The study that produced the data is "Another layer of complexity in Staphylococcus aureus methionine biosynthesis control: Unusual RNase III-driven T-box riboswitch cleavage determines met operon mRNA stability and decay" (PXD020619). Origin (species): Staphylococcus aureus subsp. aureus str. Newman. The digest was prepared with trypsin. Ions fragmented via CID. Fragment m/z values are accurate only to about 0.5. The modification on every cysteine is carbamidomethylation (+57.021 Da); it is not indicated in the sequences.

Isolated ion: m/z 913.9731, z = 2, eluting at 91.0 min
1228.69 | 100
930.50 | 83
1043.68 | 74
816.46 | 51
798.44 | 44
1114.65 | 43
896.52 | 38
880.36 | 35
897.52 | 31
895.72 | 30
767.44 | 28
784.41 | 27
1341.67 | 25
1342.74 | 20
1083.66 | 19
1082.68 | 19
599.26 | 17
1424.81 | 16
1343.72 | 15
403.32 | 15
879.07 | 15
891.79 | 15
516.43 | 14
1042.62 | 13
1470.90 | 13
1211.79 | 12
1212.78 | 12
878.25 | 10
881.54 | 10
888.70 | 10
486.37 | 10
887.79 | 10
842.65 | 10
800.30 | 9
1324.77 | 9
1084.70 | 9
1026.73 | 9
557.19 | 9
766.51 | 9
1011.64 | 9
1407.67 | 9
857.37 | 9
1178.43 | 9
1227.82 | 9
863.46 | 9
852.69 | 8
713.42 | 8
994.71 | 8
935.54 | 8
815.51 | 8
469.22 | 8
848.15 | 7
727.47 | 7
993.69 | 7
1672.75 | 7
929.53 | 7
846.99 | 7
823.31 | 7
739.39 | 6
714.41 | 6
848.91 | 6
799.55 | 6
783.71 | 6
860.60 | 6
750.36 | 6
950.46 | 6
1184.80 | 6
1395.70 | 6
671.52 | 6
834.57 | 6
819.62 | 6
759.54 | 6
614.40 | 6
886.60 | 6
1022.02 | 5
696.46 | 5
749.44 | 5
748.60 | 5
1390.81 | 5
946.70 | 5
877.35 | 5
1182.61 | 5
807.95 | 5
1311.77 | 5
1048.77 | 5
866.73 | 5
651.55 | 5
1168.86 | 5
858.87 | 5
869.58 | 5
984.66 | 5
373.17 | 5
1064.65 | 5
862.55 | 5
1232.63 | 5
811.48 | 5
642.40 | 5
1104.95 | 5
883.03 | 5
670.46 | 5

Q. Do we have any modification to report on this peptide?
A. Yes, specifically a heavy SILAC label on K16.

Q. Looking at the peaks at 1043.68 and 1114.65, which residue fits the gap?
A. Delta = 70.97; match: alanine (A) (residue mass 71.04).

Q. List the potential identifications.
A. LNEEINAINGNEITFK[Label:13C(6)15N(2)] [high]

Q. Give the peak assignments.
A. y3 = 403.32; b4-NH3 = 469.22; b4 = 486.37; y4 = 516.43; b5 = 599.26; y12(2+) = 671.52; b6-NH3 = 696.46; b6 = 713.42; y6 = 759.54; b7-H2O = 766.51; b7-NH3 = 767.44; b7 = 784.41; y7-H2O = 798.44; y7 = 816.46; a8 = 869.58; y8 = 930.50; b9-H2O = 993.69; b9 = 1011.64; y9 = 1043.68; y10 = 1114.65; b11 = 1182.61; y11 = 1228.69; b12 = 1311.77; y12-NH3 = 1324.77; y12 = 1341.67; y12 M+1 = 1342.74; b13-NH3 = 1407.67; b13 = 1424.81; y13 = 1470.90; b15 = 1672.75

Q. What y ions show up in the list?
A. y3, y4, y6, y7, y8, y9, y10, y11, y12 and y13.

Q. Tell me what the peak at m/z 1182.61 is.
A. The peak at m/z 1182.61 is assigned to b11, which represents the first 11 residues (LNEEINAINGN), charge 1+.